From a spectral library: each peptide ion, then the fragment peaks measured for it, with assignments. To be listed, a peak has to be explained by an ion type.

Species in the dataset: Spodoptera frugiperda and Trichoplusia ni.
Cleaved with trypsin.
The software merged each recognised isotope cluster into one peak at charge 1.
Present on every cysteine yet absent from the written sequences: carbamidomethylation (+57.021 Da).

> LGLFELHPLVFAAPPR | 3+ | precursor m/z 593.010
MZ=110.072|INT=42 [immonium H]; MZ=112.087|INT=1 [immonium R-NH3]; MZ=120.081|INT=46 [immonium F]; MZ=141.102|INT=1 [internal AP-CO]; MZ=143.118|INT=13 [a2]
MZ=158.093|INT=4 [y1-NH3]; MZ=169.097|INT=1 [internal AP]; MZ=171.113|INT=14 [b2]; MZ=175.119|INT=20 [y1]; MZ=183.149|INT=8 [internal PL-CO]
MZ=191.118|INT=2 [internal FA-CO]; MZ=211.144|INT=7 [internal PL]; MZ=212.119|INT=2 [y4-NH3²⁺]; MZ=219.113|INT=3 [internal FA]; MZ=223.155|INT=6 [internal LH-CO]
MZ=233.164|INT=7 [internal LF-CO]; MZ=235.120|INT=1 [internal HP]; MZ=249.124|INT=3 [internal FE-CO]; MZ=251.150|INT=10 [internal LH]; MZ=255.145|INT=6 [y2-NH3]
MZ=261.159|INT=4 [internal LF]; MZ=272.173|INT=5 [y2]; MZ=277.119|INT=9 [internal FE]; MZ=284.195|INT=5 [b3]; MZ=310.214|INT=4 [internal PLV]
MZ=318.180|INT=8 [internal GLF]; MZ=352.198|INT=15 [y3-NH3]; MZ=362.183|INT=3 [internal ELH-H2O]; MZ=369.225|INT=16 [y3]; MZ=380.192|INT=6 [internal ELH]
MZ=389.220|INT=1 [internal VFAA]; MZ=390.204|INT=4 [internal LFE]; MZ=440.263|INT=12 [y4]; MZ=447.227|INT=4 [internal GLFE]; MZ=511.300|INT=14 [y5]
MZ=527.264|INT=4 [internal FELH]; MZ=528.321|INT=2 [internal PLVFA]; MZ=599.360|INT=1 [internal PLVFAA]; MZ=658.369|INT=22 [y6]; MZ=669.376|INT=4 [b12²⁺]
MZ=757.437|INT=12 [y7]; MZ=810.459|INT=3 [b7]; MZ=870.529|INT=6 [y8]; MZ=907.516|INT=2 [b8]; MZ=967.572|INT=100 [y9]
MZ=1104.634|INT=17 [y10]; MZ=1493.835|INT=2 [y13]; MZ=1663.947|INT=2 [y15]
Confidence: firm, 99%

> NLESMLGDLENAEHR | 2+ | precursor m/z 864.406
MZ=110.072|INT=52 [immonium H]; MZ=158.093|INT=8 [y1-NH3]; MZ=175.119|INT=62 [y1]; MZ=200.139|INT=85 [a2]; MZ=211.108|INT=19 [b2-NH3]
MZ=228.134|INT=78 [b2]; MZ=312.180|INT=30 [y2]; MZ=340.150|INT=17 [b3-NH3]; MZ=357.177|INT=32 [b3]; MZ=426.197|INT=16 [b4-H2O]
MZ=427.189|INT=12 [b4-NH3]; MZ=444.208|INT=12 [b4]; MZ=512.260|INT=8 [y4]; MZ=626.297|INT=27 [y5]; MZ=755.342|INT=20 [y6]
MZ=868.422|INT=54 [y7]; MZ=983.455|INT=24 [y8]; MZ=1040.473|INT=100 [y9]; MZ=1153.562|INT=63 [y10]; MZ=1284.608|INT=16 [y11]
MZ=1371.629|INT=47 [y12]; MZ=1500.679|INT=14 [y13]
Confidence: firm, 99%

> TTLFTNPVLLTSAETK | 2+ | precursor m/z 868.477
MZ=120.081|INT=29 [immonium F]; MZ=129.102|INT=5 [y1-H2O]; MZ=130.086|INT=11 [y1-NH3]; MZ=147.113|INT=6 [y1]; MZ=159.076|INT=3 [internal SA]
MZ=169.133|INT=11 [internal PV-CO]; MZ=175.107|INT=12 [a2]; MZ=185.092|INT=52 [b2-H2O]; MZ=187.144|INT=7 [internal TL-CO]; MZ=188.103|INT=11 [internal TN-CO]
MZ=197.128|INT=14 [internal PV]; MZ=198.087|INT=21 [internal TN-H2O]; MZ=203.102|INT=29 [b2]; MZ=212.103|INT=4 [internal NP]; MZ=215.139|INT=10 [internal TL]
MZ=216.098|INT=100 [internal TN]; MZ=221.128|INT=8 [internal FT-CO]; MZ=230.150|INT=3 [y2-H2O]; MZ=231.096|INT=3 [internal ET]; MZ=231.113|INT=5 [internal FT-H2O]
MZ=233.165|INT=15 [internal LF-CO]; MZ=248.160|INT=19 [y2]; MZ=249.123|INT=13 [internal FT]; MZ=261.160|INT=13 [internal LF]; MZ=298.176|INT=83 [b3-H2O]
MZ=310.212|INT=20 [internal PVL]; MZ=311.172|INT=7 [internal NPV]; MZ=316.186|INT=20 [b3]; MZ=344.197|INT=9 [internal TLF-H2O]; MZ=359.192|INT=7 [y3-H2O]
MZ=362.207|INT=9 [internal TLF]; MZ=363.165|INT=6 [internal FTN]; MZ=377.204|INT=5 [y3]; MZ=412.218|INT=7 [internal TNPV]; MZ=423.297|INT=8 [internal PVLL]
MZ=424.255|INT=5 [internal NPVL]; MZ=435.261|INT=6 [a4]; MZ=445.246|INT=5 [b4-H2O]; MZ=448.240|INT=9 [y4]; MZ=463.256|INT=6 [b4]
MZ=524.344|INT=4 [internal PVLLT]; MZ=535.271|INT=24 [y5]; MZ=546.294|INT=4 [b5-H2O]; MZ=618.309|INT=3 [y6-H2O]; MZ=636.319|INT=34 [y6]
MZ=660.329|INT=6 [b6-H2O]; MZ=731.394|INT=3 [y7-H2O]; MZ=749.404|INT=31 [y7]; MZ=862.487|INT=29 [y8]; MZ=961.554|INT=8 [y9]
MZ=1040.598|INT=7 [y10-H2O]; MZ=1058.609|INT=100 [y10]; MZ=1172.650|INT=22 [y11]; MZ=1255.686|INT=3 [y12-H2O]; MZ=1273.699|INT=21 [y12]
MZ=1402.753|INT=3 [y13-H2O]; MZ=1420.768|INT=12 [y13]
Confidence: firm, 99%

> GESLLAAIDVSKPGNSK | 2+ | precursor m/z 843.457
MZ=129.102|INT=23 [y1-H2O]; MZ=130.086|INT=5 [y1-NH3]; MZ=143.082|INT=3 [internal AA]; MZ=147.113|INT=8 [y1]; MZ=157.133|INT=5 [internal LA-CO]
MZ=159.077|INT=5 [a2]; MZ=173.128|INT=12 [internal SL-CO]; MZ=183.113|INT=5 [internal SL-H2O]; MZ=185.128|INT=7 [internal LA]; MZ=187.071|INT=20 [b2]
MZ=199.180|INT=4 [internal LL-CO]; MZ=201.123|INT=15 [internal SL]; MZ=216.134|INT=14 [y2-H2O]; MZ=227.175|INT=5 [internal LL]; MZ=229.118|INT=3 [internal ID]
MZ=234.146|INT=4 [y2]; MZ=256.093|INT=26 [b3-H2O]; MZ=256.164|INT=11 [internal LAA]; MZ=274.103|INT=34 [b3]; MZ=296.196|INT=10 [internal SLL-H2O]
MZ=300.155|INT=14 [internal AID]; MZ=314.206|INT=12 [internal SLL]; MZ=359.193|INT=8 [a4]; MZ=369.176|INT=27 [b4-H2O]; MZ=371.191|INT=11 [internal AAID]
MZ=387.185|INT=13 [b4]; MZ=399.224|INT=5 [internal AIDV]; MZ=430.230|INT=5 [internal DVSK]; MZ=472.279|INT=8 [a5]; MZ=482.260|INT=5 [b5-H2O]
MZ=484.249|INT=11 [y5-H2O]; MZ=485.233|INT=6 [y5-NH3]; MZ=500.271|INT=7 [b5]; MZ=502.262|INT=100 [y5]; MZ=543.315|INT=5 [a6]
MZ=553.297|INT=7 [b6-H2O]; MZ=571.307|INT=7 [b6]; MZ=593.826|INT=3 [y12²⁺]; MZ=624.334|INT=4 [b7-H2O]; MZ=630.357|INT=14 [y6]
MZ=642.346|INT=6 [b7]; MZ=717.388|INT=22 [y7]; MZ=816.459|INT=18 [y8]; MZ=931.482|INT=35 [y9]; MZ=1044.567|INT=28 [y10]
MZ=1097.587|INT=3 [y11-H2O]; MZ=1115.606|INT=39 [y11]; MZ=1168.625|INT=5 [y12-H2O]; MZ=1186.642|INT=40 [y12]; MZ=1299.731|INT=15 [y13]
Confidence: firm, 99%